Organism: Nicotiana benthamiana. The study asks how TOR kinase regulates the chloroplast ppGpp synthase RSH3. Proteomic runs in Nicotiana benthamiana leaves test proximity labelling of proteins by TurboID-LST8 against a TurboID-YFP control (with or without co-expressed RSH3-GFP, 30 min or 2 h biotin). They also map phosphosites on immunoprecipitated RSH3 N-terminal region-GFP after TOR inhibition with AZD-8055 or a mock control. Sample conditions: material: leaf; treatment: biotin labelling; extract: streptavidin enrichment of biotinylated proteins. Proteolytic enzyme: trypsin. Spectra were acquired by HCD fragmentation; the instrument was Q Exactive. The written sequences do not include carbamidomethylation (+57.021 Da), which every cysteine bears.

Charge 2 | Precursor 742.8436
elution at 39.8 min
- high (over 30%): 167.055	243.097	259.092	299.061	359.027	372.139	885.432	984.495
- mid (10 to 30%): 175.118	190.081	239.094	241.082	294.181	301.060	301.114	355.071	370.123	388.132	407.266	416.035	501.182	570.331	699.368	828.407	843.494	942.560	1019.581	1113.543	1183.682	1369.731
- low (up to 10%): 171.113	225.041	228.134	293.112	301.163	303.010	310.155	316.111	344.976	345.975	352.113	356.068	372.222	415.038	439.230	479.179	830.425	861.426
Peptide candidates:
  [Acetyl]-AEEEVGEEYLFK (99%)
Mods: acetylation on the N-terminus
Elemental formula: C67H97N13O25
Calculated mass: 1483.6719 Da
Backbone bonds with an ion: 9 of 11
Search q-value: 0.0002
Order not fixed by the main ion series: A1-E2, F11-K12
Interpreted peaks: 885.432 (y7) | 372.139 (b3) | 984.495 (y8) | 243.097 (b2) | 501.182 (b4) | 294.181 (y2) | 699.368 (y5) | 388.132 (internal EEE) | 370.123 (internal EEE-H2O) | 1113.543 (y9) | 407.266 (y3) | 570.331 (y4) | 828.407 (y6) | 479.179 (internal GEEY) | 316.111 (internal GEE)